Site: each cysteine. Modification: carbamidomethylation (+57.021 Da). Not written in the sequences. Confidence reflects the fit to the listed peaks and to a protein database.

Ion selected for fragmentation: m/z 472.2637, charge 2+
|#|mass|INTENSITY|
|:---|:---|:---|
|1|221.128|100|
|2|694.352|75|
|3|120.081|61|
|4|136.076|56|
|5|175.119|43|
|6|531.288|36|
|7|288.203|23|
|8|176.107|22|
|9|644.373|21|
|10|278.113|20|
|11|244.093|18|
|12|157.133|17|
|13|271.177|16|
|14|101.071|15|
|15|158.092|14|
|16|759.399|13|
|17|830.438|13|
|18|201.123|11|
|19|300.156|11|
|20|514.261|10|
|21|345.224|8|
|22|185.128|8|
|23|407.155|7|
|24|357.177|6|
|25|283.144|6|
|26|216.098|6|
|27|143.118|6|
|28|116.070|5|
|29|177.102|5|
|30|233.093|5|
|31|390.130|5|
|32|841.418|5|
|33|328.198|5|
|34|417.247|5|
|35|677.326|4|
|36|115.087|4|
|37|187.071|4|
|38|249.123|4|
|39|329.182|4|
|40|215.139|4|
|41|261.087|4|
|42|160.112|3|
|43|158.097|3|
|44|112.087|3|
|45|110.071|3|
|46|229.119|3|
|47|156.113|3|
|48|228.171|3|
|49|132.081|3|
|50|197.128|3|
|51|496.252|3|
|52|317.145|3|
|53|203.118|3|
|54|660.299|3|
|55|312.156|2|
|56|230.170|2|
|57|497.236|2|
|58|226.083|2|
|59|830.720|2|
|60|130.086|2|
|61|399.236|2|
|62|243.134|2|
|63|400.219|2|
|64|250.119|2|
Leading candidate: LADIGEGIR, firm
Calculated mass: 942.5134 Da; Error: -0.6 ppm; Bond coverage: 7 of 8; Protein match: Dihydrolipoamide acetyltransferase component of pyruvate dehydrogenase complex (MGAL_10B015372, A0A8B6H9P5); Measured neutral mass: 942.513 Da; Order not shown by the fragments: G5-E6
Annotated peaks:
- imm. R-NH3, 112.087
- a2, 157.133
- y1-NH3, 158.092
- y1, 175.119
- b2, 185.128
- int. GEG-H2O, 226.083
- int. GEG, 244.093
- y2-NH3, 271.177
- y2, 288.203
- b3, 300.156
- y3-NH3, 328.198
- y3, 345.224
- int. ADIG, 357.177
- y5-NH3, 514.261
- y5, 531.288
- y6, 644.373
- y7, 759.399
- y8, 830.438

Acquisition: The sample was obtained from Mytilus galloprovincialis. Conditions of this sample: run type: fraction series; material: hemocytes; tmt mix: 5 control and 5 Vibrio splendidus infected pools; fraction: high pH fraction 1. Digested with trypsin. The measurements were made on LTQ Orbitrap Elite.